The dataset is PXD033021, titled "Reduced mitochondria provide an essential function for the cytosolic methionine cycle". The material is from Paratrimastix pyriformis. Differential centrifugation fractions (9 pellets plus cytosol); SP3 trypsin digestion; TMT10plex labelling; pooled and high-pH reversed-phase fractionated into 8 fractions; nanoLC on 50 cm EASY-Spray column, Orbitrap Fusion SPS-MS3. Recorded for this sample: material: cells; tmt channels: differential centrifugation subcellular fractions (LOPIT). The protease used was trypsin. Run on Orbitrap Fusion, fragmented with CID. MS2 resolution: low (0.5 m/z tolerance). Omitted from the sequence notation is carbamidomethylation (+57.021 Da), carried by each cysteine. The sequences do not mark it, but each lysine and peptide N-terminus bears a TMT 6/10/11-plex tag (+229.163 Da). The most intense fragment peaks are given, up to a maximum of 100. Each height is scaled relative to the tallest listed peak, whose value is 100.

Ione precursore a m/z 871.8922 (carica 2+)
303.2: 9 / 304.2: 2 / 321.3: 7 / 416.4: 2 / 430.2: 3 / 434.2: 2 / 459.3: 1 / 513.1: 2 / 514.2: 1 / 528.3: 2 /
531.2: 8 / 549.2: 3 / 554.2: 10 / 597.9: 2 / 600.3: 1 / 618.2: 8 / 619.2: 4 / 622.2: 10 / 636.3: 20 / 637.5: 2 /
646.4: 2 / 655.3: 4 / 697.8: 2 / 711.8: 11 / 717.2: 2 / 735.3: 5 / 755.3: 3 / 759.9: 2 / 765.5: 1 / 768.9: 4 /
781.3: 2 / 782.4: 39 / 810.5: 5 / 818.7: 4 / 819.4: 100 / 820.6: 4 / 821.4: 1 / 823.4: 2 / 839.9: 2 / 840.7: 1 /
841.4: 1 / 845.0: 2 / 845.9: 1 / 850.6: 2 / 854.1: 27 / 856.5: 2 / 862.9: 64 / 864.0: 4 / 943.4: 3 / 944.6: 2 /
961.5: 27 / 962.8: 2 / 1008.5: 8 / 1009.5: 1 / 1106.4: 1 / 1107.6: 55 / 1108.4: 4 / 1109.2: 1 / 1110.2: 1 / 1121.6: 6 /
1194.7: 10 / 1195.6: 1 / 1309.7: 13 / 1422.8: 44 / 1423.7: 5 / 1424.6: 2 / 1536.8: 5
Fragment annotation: 303.2 -> y3-H2O+ | 321.3 -> y3+ | 416.4 -> y4-H2O+ | 531.2 -> y5-H2O+ | 549.2 -> y5+ | 618.2 -> y6-H2O+ | 619.2 -> y6-H2O+ 13C | 622.2 -> b3+ | 636.3 -> y6+ | 735.3 -> y7+ | 782.4 -> b4+ | 862.9 -> prec-H2O++ | 943.4 -> y9-H2O+ | 961.5 -> y9+ | 1008.5 -> b6+ | 1009.5 -> b6+ 13C | 1107.6 -> b7+ | 1108.4 -> b7+ 13C | 1121.6 -> y10+ | 1194.7 -> b8+ | 1195.6 -> b8+ 13C | 1309.7 -> b9+ | 1422.8 -> b10+ | 1423.7 -> b10+ 13C | 1536.8 -> b11+
Matches:
1. DNYCPEVSDINTS - high, 99%
Mods: only the fixed ones | Calculated monoisotopic mass: 1741.7668 Da | Precursor error: +1.8 ppm | Cleavages seen: 8 of 12 | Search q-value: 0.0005 | Protein match: 40S ribosomal protein S17-B (PAPYR_7054, A0ABQ8UDV4) | Residues: 284-296 | Taxon: Paratrimastix pyriformis | Cleavage: one end was not made by the enzyme | Residues whose order the peaks leave open: D1-Y3, P5-E6, T12-S13